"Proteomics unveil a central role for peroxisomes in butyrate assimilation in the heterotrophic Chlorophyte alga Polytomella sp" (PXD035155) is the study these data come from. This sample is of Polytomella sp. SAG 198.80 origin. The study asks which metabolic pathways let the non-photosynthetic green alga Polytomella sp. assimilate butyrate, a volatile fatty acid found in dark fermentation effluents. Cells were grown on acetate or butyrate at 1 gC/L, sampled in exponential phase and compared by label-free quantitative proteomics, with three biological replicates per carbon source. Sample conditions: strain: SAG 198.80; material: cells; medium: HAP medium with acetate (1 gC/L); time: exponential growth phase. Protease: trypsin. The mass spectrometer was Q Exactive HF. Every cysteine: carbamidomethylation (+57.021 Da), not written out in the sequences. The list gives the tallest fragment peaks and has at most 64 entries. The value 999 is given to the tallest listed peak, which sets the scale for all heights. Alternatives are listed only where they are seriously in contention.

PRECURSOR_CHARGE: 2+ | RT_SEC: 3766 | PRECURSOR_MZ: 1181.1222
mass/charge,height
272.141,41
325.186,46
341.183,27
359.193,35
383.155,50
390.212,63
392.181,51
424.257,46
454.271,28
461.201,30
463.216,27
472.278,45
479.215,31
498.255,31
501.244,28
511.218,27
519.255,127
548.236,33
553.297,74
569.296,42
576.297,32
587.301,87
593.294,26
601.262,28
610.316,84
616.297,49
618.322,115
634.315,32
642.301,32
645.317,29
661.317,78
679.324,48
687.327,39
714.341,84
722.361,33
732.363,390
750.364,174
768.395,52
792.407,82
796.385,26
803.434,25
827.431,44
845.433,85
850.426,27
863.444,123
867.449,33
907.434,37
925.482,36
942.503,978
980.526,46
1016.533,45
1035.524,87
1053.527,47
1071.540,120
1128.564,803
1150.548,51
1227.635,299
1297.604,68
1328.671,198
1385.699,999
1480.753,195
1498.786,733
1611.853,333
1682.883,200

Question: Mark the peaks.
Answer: 390.212: y3 +GWK, 519.255: y4 +E, 618.322: y5 +V, 732.363: y6 +N, 942.503: y8 +PI, 1071.540: y9 +E, 1128.564: y10 +G, 1227.635: y11 +V, 1328.671: y12 +T, 1385.699: y13 +G, 1498.786: y14 +L, 1611.853: y15 +I, 1682.883: y16 +A, 392.181: b3 +YDL, 479.215: b4 +S, 679.324: b6 +SL, 750.364: b7 +A, 863.444: b8 +I, 501.244: y4-H2O, 827.431: y7-H2O, 925.482: y8-NH3, 1053.527: y9-H2O, 1480.753: y14-H2O, 461.201: b4-H2O, 548.236: b5-H2O, 661.317: b6-H2O, 845.433: b8-H2O, 325.186: int PIN, 359.193: int SSLA, 424.257: int PINV, 553.297: int PINVE, 610.316: int PINVEG

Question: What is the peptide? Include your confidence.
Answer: YDLSSLAILGTVGEPINVEGWK 0.99

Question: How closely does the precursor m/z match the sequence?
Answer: The error is +1.5 ppm, given a calculated m/z of 1181.1205.

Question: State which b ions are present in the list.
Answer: b3, b4, b6, b7 and b8.

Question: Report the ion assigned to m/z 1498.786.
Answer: Peak at m/z 1498.786, assigned y14: the last 14 residues (LGTVGEPINVEGWK), charge 1+.